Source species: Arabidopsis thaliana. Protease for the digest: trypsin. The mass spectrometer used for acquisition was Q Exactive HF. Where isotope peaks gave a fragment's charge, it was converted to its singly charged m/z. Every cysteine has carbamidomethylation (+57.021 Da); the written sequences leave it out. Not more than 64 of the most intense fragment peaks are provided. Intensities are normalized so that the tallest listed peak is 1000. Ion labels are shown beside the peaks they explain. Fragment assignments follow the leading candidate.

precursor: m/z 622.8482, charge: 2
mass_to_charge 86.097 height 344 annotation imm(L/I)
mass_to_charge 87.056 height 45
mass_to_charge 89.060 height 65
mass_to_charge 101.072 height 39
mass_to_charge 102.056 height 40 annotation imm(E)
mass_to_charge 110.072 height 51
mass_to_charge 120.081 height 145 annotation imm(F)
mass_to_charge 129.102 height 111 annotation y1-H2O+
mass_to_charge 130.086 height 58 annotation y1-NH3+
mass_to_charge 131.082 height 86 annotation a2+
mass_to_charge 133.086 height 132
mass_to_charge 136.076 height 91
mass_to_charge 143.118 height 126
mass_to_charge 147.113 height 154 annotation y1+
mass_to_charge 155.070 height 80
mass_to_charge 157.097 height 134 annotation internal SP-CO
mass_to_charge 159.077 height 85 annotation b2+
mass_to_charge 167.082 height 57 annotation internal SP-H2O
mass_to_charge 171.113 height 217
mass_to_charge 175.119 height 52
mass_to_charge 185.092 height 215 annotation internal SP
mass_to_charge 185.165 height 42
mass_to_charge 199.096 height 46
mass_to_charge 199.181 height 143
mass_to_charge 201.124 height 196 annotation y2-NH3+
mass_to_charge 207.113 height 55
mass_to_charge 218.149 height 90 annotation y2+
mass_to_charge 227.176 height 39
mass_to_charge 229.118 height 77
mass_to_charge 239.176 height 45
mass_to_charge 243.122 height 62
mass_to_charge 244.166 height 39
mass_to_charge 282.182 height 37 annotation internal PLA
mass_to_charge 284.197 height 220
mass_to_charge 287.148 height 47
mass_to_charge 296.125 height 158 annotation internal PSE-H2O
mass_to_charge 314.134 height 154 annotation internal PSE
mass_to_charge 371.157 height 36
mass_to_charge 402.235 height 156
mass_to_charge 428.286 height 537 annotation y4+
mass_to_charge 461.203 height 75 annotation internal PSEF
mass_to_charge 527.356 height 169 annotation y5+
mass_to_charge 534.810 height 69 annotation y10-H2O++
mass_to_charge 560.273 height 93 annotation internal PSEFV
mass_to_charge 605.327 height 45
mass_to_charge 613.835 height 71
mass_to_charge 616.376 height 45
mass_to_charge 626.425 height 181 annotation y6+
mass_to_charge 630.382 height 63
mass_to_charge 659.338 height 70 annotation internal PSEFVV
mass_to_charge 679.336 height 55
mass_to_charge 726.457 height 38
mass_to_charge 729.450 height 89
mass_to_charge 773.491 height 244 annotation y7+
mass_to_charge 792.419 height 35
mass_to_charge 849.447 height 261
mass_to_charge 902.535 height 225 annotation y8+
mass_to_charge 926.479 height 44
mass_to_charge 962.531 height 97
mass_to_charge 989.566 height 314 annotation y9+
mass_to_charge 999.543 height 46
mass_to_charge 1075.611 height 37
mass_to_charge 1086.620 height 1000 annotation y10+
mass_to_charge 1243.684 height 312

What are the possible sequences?
1. ASPSEFVVPLAK: 99%